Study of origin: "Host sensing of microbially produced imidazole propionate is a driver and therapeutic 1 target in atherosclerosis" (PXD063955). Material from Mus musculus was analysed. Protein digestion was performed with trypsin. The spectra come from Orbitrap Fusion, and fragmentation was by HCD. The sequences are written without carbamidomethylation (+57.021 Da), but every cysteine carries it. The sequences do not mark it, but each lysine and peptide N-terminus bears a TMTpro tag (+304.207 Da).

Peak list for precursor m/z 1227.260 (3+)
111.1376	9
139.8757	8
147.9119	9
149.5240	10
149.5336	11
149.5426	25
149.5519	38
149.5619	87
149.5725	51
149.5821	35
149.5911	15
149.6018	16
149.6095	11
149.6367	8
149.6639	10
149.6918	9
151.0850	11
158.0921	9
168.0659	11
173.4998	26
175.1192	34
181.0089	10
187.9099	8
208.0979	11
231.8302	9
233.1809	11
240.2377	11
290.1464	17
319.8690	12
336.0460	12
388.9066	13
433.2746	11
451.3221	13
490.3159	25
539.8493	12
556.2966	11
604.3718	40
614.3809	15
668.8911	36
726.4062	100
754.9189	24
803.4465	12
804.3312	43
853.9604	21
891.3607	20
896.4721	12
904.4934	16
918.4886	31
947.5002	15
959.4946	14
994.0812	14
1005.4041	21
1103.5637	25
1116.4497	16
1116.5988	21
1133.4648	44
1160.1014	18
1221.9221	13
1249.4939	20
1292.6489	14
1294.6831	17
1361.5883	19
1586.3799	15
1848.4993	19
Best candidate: QNKVEEDGPTEGPTDILDQNSPQCEDR (prob. 0.99)
Modified residues: only the fixed ones; Intensity explained: 44%; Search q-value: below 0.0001; Taxon: Mus musculus; Neutral mass: 3678.758 Da; Order not fixed by the main ion series: N2-K3, G12-D15, L17-D18, P22-E25
Peak assignments: 175.1192 [y1 +R], 290.1464 [y2 +D], 804.3312 [y6], 891.3607 [y7 +S], 1005.4041 [y8 +N], 1133.4648 [y9 +Q], 1361.5883 [y11 +LD], 433.2746 [b1 +Q], 490.3159 [b3^2 +NK], 539.8493 [b4^2 +V], 604.3718 [b5^2 +E], 668.8911 [b6^2 +E], 726.4062 [b7^2 +D], 754.9189 [b8^2 +G], 803.4465 [b9^2 +P], 853.9604 [b10^2 +T], 918.4886 [b11^2 +E], 1103.5637 [b15^2], 1160.1014 [b16^2 +I], 158.0921 [y1-17], 1116.4497 [y9-17]